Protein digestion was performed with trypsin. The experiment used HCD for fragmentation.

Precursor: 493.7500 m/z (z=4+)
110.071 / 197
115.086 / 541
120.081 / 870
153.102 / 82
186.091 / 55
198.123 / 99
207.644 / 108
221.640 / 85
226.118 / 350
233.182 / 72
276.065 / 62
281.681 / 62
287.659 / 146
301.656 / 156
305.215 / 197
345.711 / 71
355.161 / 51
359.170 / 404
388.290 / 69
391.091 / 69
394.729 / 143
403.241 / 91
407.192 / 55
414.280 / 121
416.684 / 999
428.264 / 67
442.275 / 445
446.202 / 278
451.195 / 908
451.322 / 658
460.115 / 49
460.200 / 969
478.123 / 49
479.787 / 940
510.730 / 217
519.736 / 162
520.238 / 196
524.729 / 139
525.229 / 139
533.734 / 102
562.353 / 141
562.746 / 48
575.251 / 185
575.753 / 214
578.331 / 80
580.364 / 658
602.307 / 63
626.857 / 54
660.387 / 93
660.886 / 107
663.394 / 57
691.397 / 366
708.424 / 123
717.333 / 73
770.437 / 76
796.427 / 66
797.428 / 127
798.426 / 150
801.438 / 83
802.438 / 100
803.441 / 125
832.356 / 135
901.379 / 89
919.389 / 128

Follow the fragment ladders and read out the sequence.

Taking the precursor at m/z 493.7500 with its charge of 4+, we get a neutral mass of 1970.971 Da.

Stepping through the y ions from the C-terminus, beginning from water plus a proton (19.018):
y1 451.322: +432.304 = K(+304.21)
y2 580.364: +129.042 = E
y3 708.424: +128.060 = Q
Intact peptide (MH+) less the final y ion: 1263.55 = residues left unassigned

Starting from a proton (1.007), the b series reads from the N-terminus:
b1 442.275: +441.268 = H with the terminal +304.21
b2 602.307: +160.032 = C(+57.02)
b3 717.333: +115.026 = D
b4 832.356: +115.023 = D
b5 919.389: +87.033 = S

b 919.389 plus y 708.424 differs from the neutral mass plus two protons by 345.17 = residues left unassigned

Together the steps give (tmtpro)-HC(cam)DDS<345.17>QEK(tmtpro), with each open stretch written as its mass.

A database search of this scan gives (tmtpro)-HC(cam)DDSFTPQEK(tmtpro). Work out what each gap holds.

345.17 = FTP (calculated 345.169)
Whole peptide: calculated 1970.965 Da, measured 1970.971.

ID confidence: 99%
Assigned peaks: b4^2 (416.684), b5^2 (460.200), b5-H2O^2 (451.195), Imm-F (120.081), y2 (580.364), y1 (451.322), b1 (442.275), b3^2 (359.170), y3-NH3 (691.397), internal PQ (226.118), b7-H2O^2+i (575.753), tag ion (305.215), Imm-H (110.071), b7-H2O^2 (575.251), b2^2 (301.656), y4-NH3^2 (394.729), y2-H2O (562.353), b6-H2O^2 (524.729), b6-H2O^2+i (525.229), b4 (832.356), b5 (919.389), y3 (708.424), a1 (414.280), b6^2 (533.734), internal PQ-CO (198.123), y4^2 (403.241), b5-H2O (901.379), b1^2 (221.640), b3 (717.333), y3-H2O^2 (345.711), internal C(cam)DD (391.091), b2 (602.307), y2-H2O^2 (281.681), internal C(cam)D (276.065), internal PQE (355.161), internal C(cam)DDS (478.123)